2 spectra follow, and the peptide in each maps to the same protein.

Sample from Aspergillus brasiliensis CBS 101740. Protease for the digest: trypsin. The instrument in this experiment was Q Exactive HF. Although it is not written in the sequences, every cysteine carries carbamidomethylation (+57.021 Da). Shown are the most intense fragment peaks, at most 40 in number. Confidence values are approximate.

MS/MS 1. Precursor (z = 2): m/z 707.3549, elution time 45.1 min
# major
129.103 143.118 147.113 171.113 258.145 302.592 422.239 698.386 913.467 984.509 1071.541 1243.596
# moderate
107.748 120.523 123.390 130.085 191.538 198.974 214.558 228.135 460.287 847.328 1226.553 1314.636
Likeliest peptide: VAGDSASQYLFQK
How sure: firm
Fragment annotation: 129.103 y1-H2O; 130.085 y1-NH3; 143.118 a2; 147.113 y1; 171.113 b2; 228.135 b3; 258.145 y2-NH3; 422.239 y3; 698.386 y5; 913.467 y7; 984.509 y8; 1071.541 y9; 1226.553 y11-NH3; 1243.596 y11; 1314.636 y12

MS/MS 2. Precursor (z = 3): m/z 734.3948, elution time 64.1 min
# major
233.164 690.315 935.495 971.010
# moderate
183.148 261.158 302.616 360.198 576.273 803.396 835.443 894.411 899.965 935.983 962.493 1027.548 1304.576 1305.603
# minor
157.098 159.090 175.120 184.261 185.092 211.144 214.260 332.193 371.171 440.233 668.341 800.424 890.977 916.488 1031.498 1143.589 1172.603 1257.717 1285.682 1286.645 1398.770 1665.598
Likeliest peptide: FLAAEALRGEGGLLLNSEGQR
How sure: firm
Fragment annotation: 175.120 y1; 233.164 a2; 261.158 b2; 332.193 b3; 360.198 y3; 576.273 y5; 690.315 y6; 803.396 y7; 835.443 y16^2; 890.977 y17-H2O^2; 899.965 y17^2; 916.488 y8; 935.495 y18^2; 962.493 y19-NH3^2; 971.010 y19^2; 1027.548 y20^2; 1143.589 y11; 1172.603 b12; 1285.682 b13; 1398.770 b14

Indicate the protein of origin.
fumarate reductase (NADH) (ASPBRDRAFT_43079, A0A1L9UJ02).

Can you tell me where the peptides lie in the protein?
FLAAEALRGEGGLLLNSEGQR (133-153), VAGDSASQYLFQK (323-335).

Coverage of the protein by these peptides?
The covered part amounts to 34 of 500 residues (7%).